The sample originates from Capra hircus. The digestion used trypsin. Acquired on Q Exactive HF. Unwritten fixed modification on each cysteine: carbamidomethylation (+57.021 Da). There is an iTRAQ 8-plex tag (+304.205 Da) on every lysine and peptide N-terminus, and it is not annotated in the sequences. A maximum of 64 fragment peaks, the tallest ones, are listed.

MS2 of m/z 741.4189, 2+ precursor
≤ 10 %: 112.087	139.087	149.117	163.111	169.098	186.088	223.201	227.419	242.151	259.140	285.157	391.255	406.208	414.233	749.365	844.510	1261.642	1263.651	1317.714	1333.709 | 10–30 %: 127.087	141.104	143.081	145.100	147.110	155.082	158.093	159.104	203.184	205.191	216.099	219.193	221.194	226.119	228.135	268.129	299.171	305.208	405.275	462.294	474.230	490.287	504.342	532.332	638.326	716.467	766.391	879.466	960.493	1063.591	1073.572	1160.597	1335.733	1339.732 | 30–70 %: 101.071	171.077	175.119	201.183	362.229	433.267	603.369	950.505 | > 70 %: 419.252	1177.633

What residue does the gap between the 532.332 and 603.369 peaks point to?
Spacing 71.037 -> alanine (A), residue mass 71.037.

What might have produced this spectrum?
NIAIQSQFTR
Confidence: very strong
Alternatives: none

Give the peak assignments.
imm. Q 101.071, imm. R-NH3 112.087, y1-NH3 158.093, y1 175.119, y2-NH3 259.140, a1 391.255, y3-NH3 406.208, b1 419.252, a2 504.342, b2 532.332, b3 603.369, y5 638.326, b4 716.467, y6-NH3 749.365, y6 766.391, b5 844.510, y7 879.466, y8 950.505, y9 1063.591

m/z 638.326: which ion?
That peak, m/z 638.326, is y5: the last 5 residues (SQFTR), charge 1+.

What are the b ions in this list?
b1, b2, b3, b4 and b5.

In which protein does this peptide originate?
Nucleoprotein TPR (TPR, A0A452EKT5), residues 182 to 191 (shared; other genes: 1).